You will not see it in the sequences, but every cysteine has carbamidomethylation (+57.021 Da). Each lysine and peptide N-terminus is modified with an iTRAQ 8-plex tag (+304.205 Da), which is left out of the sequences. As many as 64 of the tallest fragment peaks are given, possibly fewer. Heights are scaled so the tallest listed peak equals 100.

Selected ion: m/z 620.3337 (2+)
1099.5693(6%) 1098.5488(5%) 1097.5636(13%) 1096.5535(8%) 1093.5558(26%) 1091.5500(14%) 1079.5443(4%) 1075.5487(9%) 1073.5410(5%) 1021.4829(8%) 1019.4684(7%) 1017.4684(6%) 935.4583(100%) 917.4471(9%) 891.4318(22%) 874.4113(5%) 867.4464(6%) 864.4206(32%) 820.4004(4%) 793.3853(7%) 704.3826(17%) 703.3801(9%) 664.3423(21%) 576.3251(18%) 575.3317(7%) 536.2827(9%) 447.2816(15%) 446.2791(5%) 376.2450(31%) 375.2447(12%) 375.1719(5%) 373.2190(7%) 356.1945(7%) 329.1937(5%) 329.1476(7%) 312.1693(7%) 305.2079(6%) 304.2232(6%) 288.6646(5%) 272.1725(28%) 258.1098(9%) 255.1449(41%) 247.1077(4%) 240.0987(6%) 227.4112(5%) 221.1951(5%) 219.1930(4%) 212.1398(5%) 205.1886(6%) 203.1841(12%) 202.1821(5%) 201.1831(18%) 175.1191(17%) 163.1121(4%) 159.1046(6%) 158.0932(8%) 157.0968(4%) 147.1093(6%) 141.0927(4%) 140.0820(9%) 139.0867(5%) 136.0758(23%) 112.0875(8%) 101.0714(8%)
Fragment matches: 101.0714 (imm(Q)); 112.0875 (imm(R-NH3)); 136.0758 (imm(Y)); 158.0932 (y_1-NH3); 175.1191 (y_1); 255.1449 (y_2-NH3); 272.1725 (y_2); 329.1476 (internal AEQ); 356.1945 (y_3-NH3); 373.2190 (y_3); 376.2450 (b_1); 447.2816 (b_2); 536.2827 (y_4); 576.3251 (b_3); 664.3423 (y_5); 704.3826 (b_4); 793.3853 (y_6); 864.4206 (y_7); 867.4464 (b_5)
Possible identities:
- AAEQYTPR, very strong
Molecular formula: C47[13C]7H86N15[15N]O17
Share of listed intensity explained: 41%
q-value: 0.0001
Precursor neutral mass: 1238.653 Da

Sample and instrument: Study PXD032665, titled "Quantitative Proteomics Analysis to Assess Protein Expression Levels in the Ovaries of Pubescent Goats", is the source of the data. The sample was prepared from Capra hircus. The sample: strain: Anhui white goat; material: ovary; itraq mix: prepubertal and pubertal ovaries. Proteolysis was carried out with trypsin. Which instrument? Q Exactive HF.